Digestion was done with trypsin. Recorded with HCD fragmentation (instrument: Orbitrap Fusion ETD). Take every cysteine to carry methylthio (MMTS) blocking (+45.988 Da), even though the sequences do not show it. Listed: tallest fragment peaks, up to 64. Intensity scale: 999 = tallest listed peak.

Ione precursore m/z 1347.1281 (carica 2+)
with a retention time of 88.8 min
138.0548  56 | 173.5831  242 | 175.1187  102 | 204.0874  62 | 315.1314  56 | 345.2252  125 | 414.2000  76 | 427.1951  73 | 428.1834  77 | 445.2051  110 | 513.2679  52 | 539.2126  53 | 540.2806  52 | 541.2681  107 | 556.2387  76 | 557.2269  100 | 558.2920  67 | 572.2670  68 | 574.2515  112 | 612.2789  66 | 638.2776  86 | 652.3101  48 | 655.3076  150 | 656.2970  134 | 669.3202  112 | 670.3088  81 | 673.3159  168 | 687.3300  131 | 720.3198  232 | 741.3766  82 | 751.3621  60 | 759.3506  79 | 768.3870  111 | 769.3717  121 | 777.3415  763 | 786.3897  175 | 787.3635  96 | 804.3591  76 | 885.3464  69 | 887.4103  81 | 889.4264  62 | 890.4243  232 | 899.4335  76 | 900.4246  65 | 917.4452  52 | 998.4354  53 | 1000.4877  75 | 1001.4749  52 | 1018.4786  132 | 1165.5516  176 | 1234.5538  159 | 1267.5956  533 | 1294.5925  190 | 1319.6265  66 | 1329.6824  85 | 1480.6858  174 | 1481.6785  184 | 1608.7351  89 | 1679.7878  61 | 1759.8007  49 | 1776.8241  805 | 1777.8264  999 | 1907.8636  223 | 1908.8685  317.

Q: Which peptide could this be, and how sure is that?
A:
* ITGTNAEVMPAQWEFQIGPCEGIR 0.99

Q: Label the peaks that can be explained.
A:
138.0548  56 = unknown | 173.5831  242 = unknown | 175.1187  102 = y1+ | 204.0874  62 = unknown | 315.1314  56 = NAE internal | 345.2252  125 = y3+ | 414.2000  76 = NAEV internal | 427.1951  73 = unknown | 428.1834  77 = unknown | 445.2051  110 = unknown | 513.2679  52 = unknown | 539.2126  53 = unknown | 540.2806  52 = b6-H2O+ | 541.2681  107 = b6-NH3+ | 556.2387  76 = unknown | 557.2269  100 = unknown | 558.2920  67 = b6+ | 572.2670  68 = unknown | 574.2515  112 = unknown | 612.2789  66 = PAQWE internal | 638.2776  86 = unknown | 652.3101  48 = unknown | 655.3076  150 = unknown | 656.2970  134 = unknown | 669.3202  112 = b7-H2O+ | 670.3088  81 = b7-NH3+ | 673.3159  168 = unknown | 687.3300  131 = b7+ | 720.3198  232 = y6+ | 741.3766  82 = unknown | 751.3621  60 = unknown | 759.3506  79 = PAQWEF internal | 768.3870  111 = b8-H2O+ | 769.3717  121 = b8-NH3+ | 777.3415  763 = y7+ | 786.3897  175 = unknown | 787.3635  96 = unknown | 804.3591  76 = unknown | 885.3464  69 = unknown | 887.4103  81 = unknown | 889.4264  62 = unknown | 890.4243  232 = y8+ | 899.4335  76 = b9-H2O+ | 900.4246  65 = b9-NH3+ | 917.4452  52 = b9+ | 998.4354  53 = unknown | 1000.4877  75 = unknown | 1001.4749  52 = unknown | 1018.4786  132 = y9+ | 1165.5516  176 = y10+ | 1234.5538  159 = unknown | 1267.5956  533 = unknown | 1294.5925  190 = y11+ | 1319.6265  66 = unknown | 1329.6824  85 = unknown | 1480.6858  174 = y12+ | 1481.6785  184 = y12+ isotope | 1608.7351  89 = y13+ | 1679.7878  61 = y14+ | 1759.8007  49 = y15-NH3+ | 1776.8241  805 = y15+ | 1777.8264  999 = y15+ isotope | 1907.8636  223 = y16+ | 1908.8685  317 = y16+ isotope.

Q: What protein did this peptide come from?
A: Glutamine synthetase (Glul, P15105), residues 190 to 213.

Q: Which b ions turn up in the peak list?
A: b6, b7 and b9.

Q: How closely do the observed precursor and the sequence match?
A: Calculation gives m/z 1347.1297, hence an error of -1.2 ppm.